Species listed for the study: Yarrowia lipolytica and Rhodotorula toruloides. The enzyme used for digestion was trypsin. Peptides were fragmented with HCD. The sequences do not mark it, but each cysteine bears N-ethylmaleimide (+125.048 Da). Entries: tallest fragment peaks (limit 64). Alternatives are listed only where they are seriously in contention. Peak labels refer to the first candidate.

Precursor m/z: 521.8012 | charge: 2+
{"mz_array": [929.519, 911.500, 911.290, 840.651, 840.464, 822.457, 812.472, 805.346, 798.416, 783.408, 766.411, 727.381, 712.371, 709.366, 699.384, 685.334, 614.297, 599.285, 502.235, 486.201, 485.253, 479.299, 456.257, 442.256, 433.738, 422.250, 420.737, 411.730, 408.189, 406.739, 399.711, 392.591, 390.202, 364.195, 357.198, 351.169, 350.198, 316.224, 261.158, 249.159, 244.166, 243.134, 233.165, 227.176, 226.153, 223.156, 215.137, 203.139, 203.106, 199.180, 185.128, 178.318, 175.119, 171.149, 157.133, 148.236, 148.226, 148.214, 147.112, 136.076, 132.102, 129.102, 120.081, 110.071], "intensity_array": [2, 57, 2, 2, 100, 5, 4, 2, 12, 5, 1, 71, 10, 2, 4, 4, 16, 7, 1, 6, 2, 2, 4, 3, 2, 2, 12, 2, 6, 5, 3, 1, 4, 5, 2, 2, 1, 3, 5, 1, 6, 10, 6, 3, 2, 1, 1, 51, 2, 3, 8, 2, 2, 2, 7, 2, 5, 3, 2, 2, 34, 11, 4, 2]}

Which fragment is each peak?
132.102 y(1) +L, 203.139 y(2) +A, 316.224 y(3) +L, 226.153 b(2) +KP, 357.198 b(3) +M, 485.253 b(5) +GA, 243.134 b(5)++, 614.297 b(6) +E, 727.381 b(7) +I, 364.195 b(7)++, 840.464 b(8) +L, 420.737 b(8)++, 911.500 b(9) +A, 456.257 b(9)++, 185.128 y(2)-H2O, 709.366 b(7)-H2O, 822.457 b(8)-H2O, 411.730 b(8)-H2O++, 699.384 a(7), 812.472 a(8), 199.180 int IL-CO, 227.176 int IL, 486.201 int PMGAE, 599.285 int PMGAEI

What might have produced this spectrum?
#1 KPMGAEILAL [99%]

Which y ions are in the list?
y1, y2 and y3.

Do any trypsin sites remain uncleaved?
None were missed.

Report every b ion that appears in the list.
b2, b3, b5, b6, b7, b8 and b9.

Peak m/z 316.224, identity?
It is y(3) at m/z 316.224: the last 3 residues (LAL), charge 1+.